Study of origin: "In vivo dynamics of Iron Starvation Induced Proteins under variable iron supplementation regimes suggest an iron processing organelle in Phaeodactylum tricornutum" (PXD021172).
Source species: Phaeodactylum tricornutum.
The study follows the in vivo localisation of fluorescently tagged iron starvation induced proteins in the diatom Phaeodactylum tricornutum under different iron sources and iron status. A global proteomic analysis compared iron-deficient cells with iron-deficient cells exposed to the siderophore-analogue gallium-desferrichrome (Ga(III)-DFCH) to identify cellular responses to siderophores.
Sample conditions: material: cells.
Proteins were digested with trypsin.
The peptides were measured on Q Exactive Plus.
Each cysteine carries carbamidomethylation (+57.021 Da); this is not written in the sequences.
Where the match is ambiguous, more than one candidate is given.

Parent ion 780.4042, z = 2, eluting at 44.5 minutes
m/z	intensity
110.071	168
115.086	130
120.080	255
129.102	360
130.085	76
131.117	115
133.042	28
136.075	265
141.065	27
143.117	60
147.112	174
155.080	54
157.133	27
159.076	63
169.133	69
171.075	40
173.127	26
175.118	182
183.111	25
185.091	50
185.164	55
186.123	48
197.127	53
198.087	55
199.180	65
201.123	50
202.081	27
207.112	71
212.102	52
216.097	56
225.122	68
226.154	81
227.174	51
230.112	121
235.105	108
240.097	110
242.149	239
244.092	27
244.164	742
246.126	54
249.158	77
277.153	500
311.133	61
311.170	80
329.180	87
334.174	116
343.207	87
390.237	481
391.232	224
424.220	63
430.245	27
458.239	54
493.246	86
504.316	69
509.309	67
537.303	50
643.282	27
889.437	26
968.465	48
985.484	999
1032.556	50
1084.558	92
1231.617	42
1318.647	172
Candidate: LQSFVPGSCQLPAR 0.90
PTMs: only the fixed ones; Mass error: +0.8 ppm; Share of listed intensity explained: 34%; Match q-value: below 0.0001; From protein: Transmembrane protein (PTTT1_LOCUS29461, A0A8J9S9L6); Neutral mass: 1558.794 Da; Residues whose order the peaks leave open: L1-Q2, P6-L11, P12-A13
Ions assigned:
imm. F: 120.08
imm. C(cam): 133.04
y1: 175.12
b2-NH3: 225.12
b2: 242.15
b3-H2O: 311.17
b3: 329.18
int(SFV): 334.17
y3: 343.21
b4-H2O: 458.24
y9 2+: 493.25
int(PGSCQL): 643.28
y9-NH3: 968.47
y9: 985.48
y10: 1084.56
y11: 1231.62
y12: 1318.65